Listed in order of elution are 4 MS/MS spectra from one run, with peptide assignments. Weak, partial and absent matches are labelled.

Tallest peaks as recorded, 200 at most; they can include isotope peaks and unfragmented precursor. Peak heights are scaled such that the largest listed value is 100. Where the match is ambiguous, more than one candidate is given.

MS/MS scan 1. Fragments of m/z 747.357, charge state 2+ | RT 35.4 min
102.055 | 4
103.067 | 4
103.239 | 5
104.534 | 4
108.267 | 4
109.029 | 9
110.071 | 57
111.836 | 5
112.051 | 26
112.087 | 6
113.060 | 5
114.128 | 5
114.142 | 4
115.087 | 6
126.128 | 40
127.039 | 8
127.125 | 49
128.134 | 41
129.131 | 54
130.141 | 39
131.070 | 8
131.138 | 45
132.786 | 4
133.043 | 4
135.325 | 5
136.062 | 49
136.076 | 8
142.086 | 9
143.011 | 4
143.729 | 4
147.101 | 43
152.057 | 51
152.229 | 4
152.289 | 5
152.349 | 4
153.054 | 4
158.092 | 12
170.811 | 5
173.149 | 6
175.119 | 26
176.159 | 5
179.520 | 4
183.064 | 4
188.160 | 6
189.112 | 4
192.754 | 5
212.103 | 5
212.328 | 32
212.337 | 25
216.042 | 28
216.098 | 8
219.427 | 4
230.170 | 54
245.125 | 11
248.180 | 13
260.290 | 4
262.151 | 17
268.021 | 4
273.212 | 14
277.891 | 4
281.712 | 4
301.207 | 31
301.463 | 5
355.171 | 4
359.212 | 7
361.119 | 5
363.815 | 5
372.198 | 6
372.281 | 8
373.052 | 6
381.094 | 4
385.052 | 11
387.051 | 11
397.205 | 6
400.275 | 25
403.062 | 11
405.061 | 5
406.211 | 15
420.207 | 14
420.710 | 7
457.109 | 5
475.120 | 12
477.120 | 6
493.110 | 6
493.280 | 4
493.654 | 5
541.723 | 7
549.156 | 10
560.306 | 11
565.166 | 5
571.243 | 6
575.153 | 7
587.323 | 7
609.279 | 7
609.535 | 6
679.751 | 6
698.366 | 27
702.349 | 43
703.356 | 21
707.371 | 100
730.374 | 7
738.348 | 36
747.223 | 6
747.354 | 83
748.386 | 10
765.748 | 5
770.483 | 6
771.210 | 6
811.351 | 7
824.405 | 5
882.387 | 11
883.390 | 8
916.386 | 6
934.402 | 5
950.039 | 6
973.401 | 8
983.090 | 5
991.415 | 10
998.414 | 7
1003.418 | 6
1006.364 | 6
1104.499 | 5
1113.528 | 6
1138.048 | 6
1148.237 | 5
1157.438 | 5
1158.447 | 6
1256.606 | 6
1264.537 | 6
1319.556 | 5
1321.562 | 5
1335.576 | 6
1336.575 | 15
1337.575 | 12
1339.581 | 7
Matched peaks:
747.354,parent(2+)
230.170,whole tag
129.131,tag reporter
127.125,tag reporter
131.138,tag reporter
128.134,tag reporter
126.128,tag reporter
130.141,tag reporter
738.348,parent-18(2+)
301.207,b1
216.042,Imm-Y(ph)
698.366,parent-98(2+)
175.119,y1
400.275,b2
262.151,y2
273.212,a1
158.092,y1-17
560.306,b3
245.125,y2-17
991.415,b6
973.401,b6-18
136.076,Imm-Y
372.281,a2
730.374,b5-18
372.198,y3-18
112.087,Imm-R-17
916.386,y7-18
1104.499,b7
934.402,y7
133.043,Imm-C(cam)
Sequences that fit:
1. [+229.1629]-AVC[+57.0215]STY[+79.9663]LQSR (prob. 99%)
Molecular formula: C57[13C]4H102N16[15N]O22PS

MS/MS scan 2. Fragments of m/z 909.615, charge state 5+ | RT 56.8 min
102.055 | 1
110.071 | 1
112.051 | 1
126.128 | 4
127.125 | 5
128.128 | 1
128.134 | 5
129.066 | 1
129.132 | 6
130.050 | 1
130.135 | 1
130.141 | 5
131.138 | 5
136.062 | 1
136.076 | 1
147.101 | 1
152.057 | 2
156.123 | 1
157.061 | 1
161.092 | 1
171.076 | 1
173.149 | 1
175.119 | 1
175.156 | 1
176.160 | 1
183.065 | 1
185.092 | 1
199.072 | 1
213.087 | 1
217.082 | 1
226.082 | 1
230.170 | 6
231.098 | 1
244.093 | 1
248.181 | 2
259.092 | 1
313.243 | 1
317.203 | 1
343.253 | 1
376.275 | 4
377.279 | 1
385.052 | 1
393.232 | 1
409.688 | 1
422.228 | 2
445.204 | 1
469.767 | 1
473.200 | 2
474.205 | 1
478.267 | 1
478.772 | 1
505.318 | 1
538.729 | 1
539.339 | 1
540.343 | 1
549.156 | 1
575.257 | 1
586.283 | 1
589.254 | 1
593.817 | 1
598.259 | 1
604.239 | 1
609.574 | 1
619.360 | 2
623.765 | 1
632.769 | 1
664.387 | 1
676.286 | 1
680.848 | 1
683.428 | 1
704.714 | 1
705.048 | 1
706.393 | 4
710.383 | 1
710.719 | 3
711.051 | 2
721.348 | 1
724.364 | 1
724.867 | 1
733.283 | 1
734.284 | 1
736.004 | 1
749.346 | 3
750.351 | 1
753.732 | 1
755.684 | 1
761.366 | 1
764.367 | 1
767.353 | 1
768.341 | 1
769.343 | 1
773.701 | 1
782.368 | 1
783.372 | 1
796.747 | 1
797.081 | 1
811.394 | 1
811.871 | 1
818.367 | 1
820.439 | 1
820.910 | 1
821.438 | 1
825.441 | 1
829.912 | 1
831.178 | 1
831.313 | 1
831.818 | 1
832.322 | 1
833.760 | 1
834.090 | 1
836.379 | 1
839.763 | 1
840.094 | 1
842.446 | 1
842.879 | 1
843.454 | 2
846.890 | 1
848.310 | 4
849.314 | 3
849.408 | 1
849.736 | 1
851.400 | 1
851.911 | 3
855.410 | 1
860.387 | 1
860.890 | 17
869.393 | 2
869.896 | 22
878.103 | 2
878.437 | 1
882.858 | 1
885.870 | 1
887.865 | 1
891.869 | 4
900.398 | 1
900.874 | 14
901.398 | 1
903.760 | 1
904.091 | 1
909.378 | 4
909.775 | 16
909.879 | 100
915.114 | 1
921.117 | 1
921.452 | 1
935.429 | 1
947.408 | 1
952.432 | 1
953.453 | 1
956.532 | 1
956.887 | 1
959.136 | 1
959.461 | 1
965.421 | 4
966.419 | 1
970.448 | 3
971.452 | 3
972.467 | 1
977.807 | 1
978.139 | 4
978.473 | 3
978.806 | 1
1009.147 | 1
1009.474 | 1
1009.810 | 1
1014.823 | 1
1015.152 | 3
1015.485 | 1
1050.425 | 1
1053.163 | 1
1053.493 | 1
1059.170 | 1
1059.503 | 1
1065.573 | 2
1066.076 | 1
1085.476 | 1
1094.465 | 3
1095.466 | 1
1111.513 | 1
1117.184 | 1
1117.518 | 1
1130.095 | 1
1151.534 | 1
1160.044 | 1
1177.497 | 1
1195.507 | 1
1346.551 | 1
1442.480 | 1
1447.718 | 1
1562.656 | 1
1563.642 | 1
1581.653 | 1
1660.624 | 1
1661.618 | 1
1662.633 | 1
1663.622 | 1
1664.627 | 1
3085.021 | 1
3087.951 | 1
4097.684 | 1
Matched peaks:
129.132,tag reporter
230.170,whole tag
127.125,tag reporter
130.141,tag reporter
131.138,tag reporter
128.134,tag reporter
965.421,b5
978.139,y22(3+)
706.393,y4
126.128,tag reporter
376.275,y1
710.719,y15(3+)
1094.465,b6
978.473,y22(3+) isotope
749.346,b3
843.454,y5
619.360,y3
878.103,y19(3+)
1065.573,y15(2+)
422.228,y5(2+)
711.051,y15(3+) isotope
839.763,y18(3+)
724.364,y11(2+)
102.055,Imm-E
1177.497,b7-18
836.379,b4
818.367,b4-18
1059.170,y24(3+)
110.071,Imm-H
753.732,y16(3+)
840.094,y18(3+) isotope
797.081,y17(3+) isotope
921.117,y20(3+)
1095.466,b6 isotope
796.747,y17(3+)
947.408,b5-18
586.283,b2
878.437,y19(3+) isotope
978.806,y22(3+) 2nd isotope
1066.076,y15(2+) isotope
1059.503,y24(3+) isotope
478.772,y6(2+)
829.912,y13-17(2+)
1130.095,y16(2+)
343.253,b1
130.135,tag reporter
959.136,y21(3+)
721.348,a3
921.452,y20(3+) isotope
128.128,tag reporter
966.419,b5 isotope
1195.507,b7
377.279,y1 isotope
1117.518,y26(3+) isotope
680.848,y10(2+)
1117.184,y26(3+)
1447.718,y11
136.076,Imm-Y
683.428,internal-PK[+229.1629]EV
505.318,y2
750.351,b3 isotope
593.817,y8(2+)
724.867,y11(2+) isotope
825.441,y5-18
956.532,y6
469.767,y6-18(2+)
Sequences that fit:
1. [+229.1629]-IY[+79.9663]YSEETSSDQGNEDEEEPK[+229.1629]EVSSSTELHSNEK[+229.1629] (prob. 98%)
Molecular formula: C179[13C]12H295N43[15N]3O79P
Taxon: Homo sapiens

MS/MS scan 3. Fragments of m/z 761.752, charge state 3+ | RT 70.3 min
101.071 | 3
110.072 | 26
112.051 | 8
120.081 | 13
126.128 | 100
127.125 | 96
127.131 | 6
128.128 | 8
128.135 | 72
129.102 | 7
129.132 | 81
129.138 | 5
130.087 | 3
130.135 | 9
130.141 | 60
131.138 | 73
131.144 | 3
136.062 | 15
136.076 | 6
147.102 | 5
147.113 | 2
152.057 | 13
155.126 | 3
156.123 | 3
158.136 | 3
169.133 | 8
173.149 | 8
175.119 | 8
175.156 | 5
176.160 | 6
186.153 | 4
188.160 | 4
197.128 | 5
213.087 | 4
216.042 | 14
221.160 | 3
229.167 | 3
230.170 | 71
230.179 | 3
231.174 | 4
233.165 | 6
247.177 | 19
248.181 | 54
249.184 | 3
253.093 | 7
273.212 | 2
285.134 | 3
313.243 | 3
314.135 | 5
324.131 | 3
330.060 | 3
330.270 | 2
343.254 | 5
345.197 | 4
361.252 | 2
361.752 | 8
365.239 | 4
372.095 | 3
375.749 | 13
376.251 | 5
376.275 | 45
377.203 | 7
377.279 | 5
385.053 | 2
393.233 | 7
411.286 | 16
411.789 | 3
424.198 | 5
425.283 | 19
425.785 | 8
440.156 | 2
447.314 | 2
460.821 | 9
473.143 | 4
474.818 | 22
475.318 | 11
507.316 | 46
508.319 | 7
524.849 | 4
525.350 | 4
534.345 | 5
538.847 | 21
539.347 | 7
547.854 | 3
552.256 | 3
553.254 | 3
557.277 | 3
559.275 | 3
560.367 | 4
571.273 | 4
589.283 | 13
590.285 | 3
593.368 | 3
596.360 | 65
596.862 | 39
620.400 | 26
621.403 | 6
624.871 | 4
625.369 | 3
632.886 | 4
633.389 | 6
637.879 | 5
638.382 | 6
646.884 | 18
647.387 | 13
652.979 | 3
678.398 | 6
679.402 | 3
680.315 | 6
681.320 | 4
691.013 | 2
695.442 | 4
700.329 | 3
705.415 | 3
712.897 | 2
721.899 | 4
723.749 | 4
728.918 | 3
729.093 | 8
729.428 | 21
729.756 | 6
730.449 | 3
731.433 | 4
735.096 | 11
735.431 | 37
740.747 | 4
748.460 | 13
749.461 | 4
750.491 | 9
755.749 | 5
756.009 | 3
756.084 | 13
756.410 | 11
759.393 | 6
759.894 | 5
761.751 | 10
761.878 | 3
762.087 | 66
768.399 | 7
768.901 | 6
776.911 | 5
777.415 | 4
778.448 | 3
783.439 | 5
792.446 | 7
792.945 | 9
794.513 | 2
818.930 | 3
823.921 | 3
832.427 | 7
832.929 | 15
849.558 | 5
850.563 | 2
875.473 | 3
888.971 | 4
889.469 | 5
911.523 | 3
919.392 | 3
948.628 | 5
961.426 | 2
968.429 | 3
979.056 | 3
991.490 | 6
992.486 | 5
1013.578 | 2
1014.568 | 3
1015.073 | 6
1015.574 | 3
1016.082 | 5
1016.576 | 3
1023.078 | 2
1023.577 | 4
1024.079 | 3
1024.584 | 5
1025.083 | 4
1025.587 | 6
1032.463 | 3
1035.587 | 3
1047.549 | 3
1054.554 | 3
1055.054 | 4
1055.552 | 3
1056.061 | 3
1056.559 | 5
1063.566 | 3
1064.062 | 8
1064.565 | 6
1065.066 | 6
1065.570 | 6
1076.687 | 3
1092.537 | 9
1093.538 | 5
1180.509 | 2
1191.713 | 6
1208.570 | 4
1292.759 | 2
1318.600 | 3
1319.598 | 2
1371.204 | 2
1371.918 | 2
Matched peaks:
126.128,tag reporter
127.125,tag reporter
129.132,tag reporter
131.138,tag reporter
128.135,tag reporter
230.170,whole tag
596.360,b6(2+)
130.141,tag reporter
507.316,y2
376.275,y1
596.862,b6(2+) isotope
620.400,y3
474.818,b4(2+)
538.847,b5(2+)
425.283,b3(2+)
646.884,b7(2+)
216.042,Imm-Y(ph)
375.749,b2(2+)
647.387,b7(2+) isotope
756.084,parent-18(3+) isotope
748.460,y4
475.318,b4(2+) isotope
761.751,parent(3+)
750.491,b2
130.135,tag reporter
1092.537,y6
425.785,b3(2+) isotope
729.093,parent-98(3+)
128.128,tag reporter
393.233,b1
832.427,b9(2+)
539.347,b5(2+) isotope
768.399,b8(2+)
508.319,y2 isotope
1191.713,b6
638.382,b7-18(2+) isotope
768.901,b8(2+) isotope
991.490,y5
127.131,tag reporter
136.076,Imm-Y
759.393,b8-18(2+)
621.403,y3 isotope
948.628,b4
1093.538,y6 isotope
377.279,y1 isotope
889.469,b10(2+) isotope
759.894,b8-18(2+) isotope
755.749,parent-18(3+)
376.251,b2(2+) isotope
129.138,tag reporter
992.486,y5 isotope
637.879,b7-18(2+)
849.558,b3
731.433,y4-17
749.461,y4 isotope
473.143,internal-TY[+79.9663]Q
231.174,whole tag isotope
365.239,a1
888.971,b10(2+)
823.921,b9-17(2+)
131.144,tag reporter
1076.687,b5
101.071,Imm-Q
730.449,y4-18
1318.600,y8-17
372.095,internal-Y[+79.9663]Q
1292.759,b7
850.563,b3 isotope
1319.598,y8-17 isotope
Sequences that fit:
1. [+229.1629]-YK[+229.1629]VVQDTY[+79.9663]QIMK[+229.1629] (prob. 99%)
Molecular formula: C93[13C]12H171N19[15N]3O29PS
Taxon: Homo sapiens

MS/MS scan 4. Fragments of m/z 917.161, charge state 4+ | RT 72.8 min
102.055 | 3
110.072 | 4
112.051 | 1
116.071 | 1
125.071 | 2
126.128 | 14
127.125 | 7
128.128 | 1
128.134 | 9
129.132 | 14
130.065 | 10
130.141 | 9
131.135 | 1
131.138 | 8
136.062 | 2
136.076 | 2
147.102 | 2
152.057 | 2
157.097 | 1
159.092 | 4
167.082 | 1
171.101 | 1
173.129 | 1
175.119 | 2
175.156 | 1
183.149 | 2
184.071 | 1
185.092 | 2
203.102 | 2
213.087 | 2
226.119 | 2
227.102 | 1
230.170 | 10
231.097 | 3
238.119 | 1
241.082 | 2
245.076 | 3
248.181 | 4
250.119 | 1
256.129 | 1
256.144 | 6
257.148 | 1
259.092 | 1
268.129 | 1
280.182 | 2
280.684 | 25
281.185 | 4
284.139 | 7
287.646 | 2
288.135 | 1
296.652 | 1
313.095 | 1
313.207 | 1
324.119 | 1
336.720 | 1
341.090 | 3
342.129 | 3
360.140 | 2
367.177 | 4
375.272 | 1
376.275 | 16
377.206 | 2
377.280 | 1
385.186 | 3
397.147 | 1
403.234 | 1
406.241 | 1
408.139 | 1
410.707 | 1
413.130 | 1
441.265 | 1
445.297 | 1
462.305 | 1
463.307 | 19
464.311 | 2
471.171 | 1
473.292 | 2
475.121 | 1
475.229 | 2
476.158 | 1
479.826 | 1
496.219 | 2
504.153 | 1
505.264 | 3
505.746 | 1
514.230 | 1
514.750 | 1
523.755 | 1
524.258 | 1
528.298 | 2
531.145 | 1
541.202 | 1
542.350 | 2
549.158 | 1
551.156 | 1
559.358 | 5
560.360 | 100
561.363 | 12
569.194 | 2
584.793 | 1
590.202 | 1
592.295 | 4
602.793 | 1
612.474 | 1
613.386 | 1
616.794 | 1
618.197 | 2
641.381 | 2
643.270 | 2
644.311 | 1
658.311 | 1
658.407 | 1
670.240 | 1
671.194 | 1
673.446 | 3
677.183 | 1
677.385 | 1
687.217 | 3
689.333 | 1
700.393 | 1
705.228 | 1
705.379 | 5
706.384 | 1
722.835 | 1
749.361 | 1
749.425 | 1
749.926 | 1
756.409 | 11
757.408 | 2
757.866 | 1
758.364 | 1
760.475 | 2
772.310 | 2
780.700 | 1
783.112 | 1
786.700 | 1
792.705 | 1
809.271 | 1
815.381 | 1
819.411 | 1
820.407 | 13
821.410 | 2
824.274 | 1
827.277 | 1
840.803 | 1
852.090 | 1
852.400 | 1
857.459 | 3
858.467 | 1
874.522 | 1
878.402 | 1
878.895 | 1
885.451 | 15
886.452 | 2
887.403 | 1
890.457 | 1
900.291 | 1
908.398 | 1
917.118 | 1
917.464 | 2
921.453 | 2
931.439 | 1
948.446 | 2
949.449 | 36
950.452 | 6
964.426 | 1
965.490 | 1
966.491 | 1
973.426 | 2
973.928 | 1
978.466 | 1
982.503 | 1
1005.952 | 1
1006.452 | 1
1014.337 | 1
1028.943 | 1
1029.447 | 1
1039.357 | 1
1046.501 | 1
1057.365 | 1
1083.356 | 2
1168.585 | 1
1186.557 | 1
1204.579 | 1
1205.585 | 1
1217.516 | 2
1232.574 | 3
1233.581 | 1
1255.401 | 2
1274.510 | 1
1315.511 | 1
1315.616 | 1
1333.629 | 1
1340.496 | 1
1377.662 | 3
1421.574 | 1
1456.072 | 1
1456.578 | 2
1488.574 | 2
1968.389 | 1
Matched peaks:
560.360,y3
949.449,b6
280.684,y3(2+)
463.307,y2
376.275,y1
885.451,b6-64
126.128,tag reporter
129.132,tag reporter
820.407,b5
561.363,y3 isotope
756.409,b5-64
230.170,whole tag
128.134,tag reporter
130.141,tag reporter
131.138,tag reporter
284.139,internal-PW
127.125,tag reporter
950.452,b6 isotope
256.144,internal-PW-28
705.379,b4
367.177,internal-PWT-18
592.295,b3
110.072,Imm-H
159.092,Imm-W
281.185,y3(2+) isotope
231.097,internal-TE
102.055,Imm-E
341.090,internal-PY[+79.9663]
1377.662,y9
385.186,internal-PWT
1232.574,b8
673.446,y4
505.264,b2
342.129,internal-DEP
245.076,internal-DE
203.102,internal-TE-28
618.197,internal-PY[+79.9663]YN
641.381,b4-64
921.453,a6
886.452,b6-64 isotope
542.350,y3-18
241.082,internal-EE-18
464.311,y2 isotope
528.298,b3-64
760.475,y5
185.092,internal-PS
973.426,y15(2+)
360.140,internal-TEE
136.076,Imm-Y
643.270,internal-PWTEE
1217.516,y19(2+)
757.408,b5-64 isotope
377.206,b1
772.310,internal-PWTEEE
821.410,b5 isotope
213.087,internal-TE-18
1488.574,b23-17(2+)
259.092,internal-EE
514.230,internal-EPWT
931.439,b6-18
1204.579,a8
1029.447,y16-18(2+) isotope
705.228,internal-PY[+79.9663]YNS
689.333,y9(2+)
887.403,y13(2+)
504.153,internal-PY[+79.9663]Y
377.280,y1 isotope
706.384,b4 isotope
441.265,b2-64
1333.629,b9
1168.585,b8-64
227.102,internal-EP
128.128,tag reporter
131.135,tag reporter
397.147,internal-GSDH
964.426,y15-18(2+)
874.522,y6
973.928,y15(2+) isotope
1028.943,y16-18(2+)
157.097,internal-PS-28
878.402,y13-18(2+)
167.082,internal-PS-18
757.866,y10(2+)
982.503,b7-64
257.148,internal-PW-28 isotope
313.095,internal-PY[+79.9663]-28
1233.581,b8 isotope
288.135,internal-WT
445.297,y2-18
758.364,y10(2+) isotope
1315.616,b9-18
324.119,internal-DEP-18
677.385,a4
1046.501,b7
815.381,y11(2+)
1205.585,a8 isotope
Sequences that fit:
1. [+229.1629]-M[+15.9949]QSLDEPWTEEEGDGSDHPY[+79.9663]YNSIPSK[+229.1629] (prob. 55%)
2. [+229.1629]-M[+15.9949]QSLDEPWTEEEGDGSDHPYY[+79.9663]NSIPSK[+229.1629] (prob. 45%)
The fragments leave the site open.
Taxon: Homo sapiens

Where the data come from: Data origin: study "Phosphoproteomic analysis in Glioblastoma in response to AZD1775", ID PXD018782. Species: Homo sapiens. The sample: strain: patient-derived xenograft line GBM84; material: glioblastoma xenograft tumour tissue; health: glioblastoma; method: TMT6plex labelling. Digest: trypsin. Fragmented using HCD.